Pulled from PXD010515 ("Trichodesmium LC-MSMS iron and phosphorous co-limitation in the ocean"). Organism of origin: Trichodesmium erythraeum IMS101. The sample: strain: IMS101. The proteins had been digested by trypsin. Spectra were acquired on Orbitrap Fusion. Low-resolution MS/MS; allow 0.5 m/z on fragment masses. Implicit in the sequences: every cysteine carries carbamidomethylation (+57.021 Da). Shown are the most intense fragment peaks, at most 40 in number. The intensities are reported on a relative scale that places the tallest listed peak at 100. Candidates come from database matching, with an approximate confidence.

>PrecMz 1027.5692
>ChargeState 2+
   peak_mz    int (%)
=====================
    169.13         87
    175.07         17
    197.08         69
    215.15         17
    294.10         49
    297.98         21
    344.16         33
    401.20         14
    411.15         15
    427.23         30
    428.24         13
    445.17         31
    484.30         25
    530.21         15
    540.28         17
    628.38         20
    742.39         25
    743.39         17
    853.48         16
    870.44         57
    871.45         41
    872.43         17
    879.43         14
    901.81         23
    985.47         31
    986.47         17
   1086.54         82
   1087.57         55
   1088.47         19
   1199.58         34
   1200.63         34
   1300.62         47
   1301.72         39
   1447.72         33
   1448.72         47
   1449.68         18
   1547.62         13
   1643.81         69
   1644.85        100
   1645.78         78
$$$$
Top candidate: LTPVPVFTITDQNGSPLVR (confident, 99%)
Calculated monoisotopic mass: 2053.1208 Da
Share of listed intensity explained: 54%
Bond coverage: 12 of 18
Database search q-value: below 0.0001
Protein: Tic22-like (Tery_1641, Q115A9)
Precursor neutral mass: 2053.124 Da
Residues the ladder does not order: L1-T2, P3-V4, P5-V6, G14-S15, P16-V18
Fragment matches:
175.07 → y1
197.08 → b2-H2O
215.15 → b2
294.10 → b3-H2O
411.15 → b4
484.30 → y4
628.38 → y6
742.39 → y7
853.48 → y8-NH3
870.44 → y8
871.45 → y8 iso1
985.47 → y9
986.47 → y9 iso1
1086.54 → y10
1087.57 → y10 iso1
1199.58 → y11
1300.62 → y12
1301.72 → y12 iso1
1447.72 → y13
1643.81 → y15